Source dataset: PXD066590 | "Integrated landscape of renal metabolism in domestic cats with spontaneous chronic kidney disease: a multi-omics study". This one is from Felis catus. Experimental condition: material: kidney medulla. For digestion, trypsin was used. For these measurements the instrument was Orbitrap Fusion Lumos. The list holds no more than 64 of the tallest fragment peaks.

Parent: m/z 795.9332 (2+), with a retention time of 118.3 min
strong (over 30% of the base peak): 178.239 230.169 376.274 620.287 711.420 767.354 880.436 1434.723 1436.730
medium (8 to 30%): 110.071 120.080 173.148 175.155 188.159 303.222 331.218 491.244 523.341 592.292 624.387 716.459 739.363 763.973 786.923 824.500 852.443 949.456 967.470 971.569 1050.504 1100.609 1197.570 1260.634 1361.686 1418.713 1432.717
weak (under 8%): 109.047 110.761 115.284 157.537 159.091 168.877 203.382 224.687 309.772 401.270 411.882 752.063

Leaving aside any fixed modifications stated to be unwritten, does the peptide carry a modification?
The answer is yes: a TMT 6/10/11-plex tag on the N-terminus, carbamidomethylation on C2 and a TMT 6/10/11-plex tag on K9.

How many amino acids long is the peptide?
The peptide is 9 residues long.

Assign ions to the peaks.
  376.27 y1 +K[+229.1629]
  523.34 y2 +F
  624.39 y3 +T
  711.42 y4 +S
  824.50 y5 +L
  971.57 y6 +F
  1100.61 y7 +E
  1260.63 y8 +C[+57.0215]
  331.22 b1 +[+229.1629]-T
  491.24 b2 +C[+57.0215]
  620.29 b3 +E
  767.35 b4 +F
  880.44 b5 +L
  967.47 b6 +S
  949.46 b6-18
  1050.50 b7-18
  1197.57 b8-18
  303.22 a1
  592.29 a3
  739.36 a4
  852.44 a5
  786.92 p-18^2+
  120.08 imm. F
  230.17 whole tag

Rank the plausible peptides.
[+229.1629]-TC[+57.0215]EFLSTFK[+229.1629] (very strong, 99%)

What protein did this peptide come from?
Serpin domain-containing protein (SERPINB9, A0ABI7XTT4), residues 169 to 177.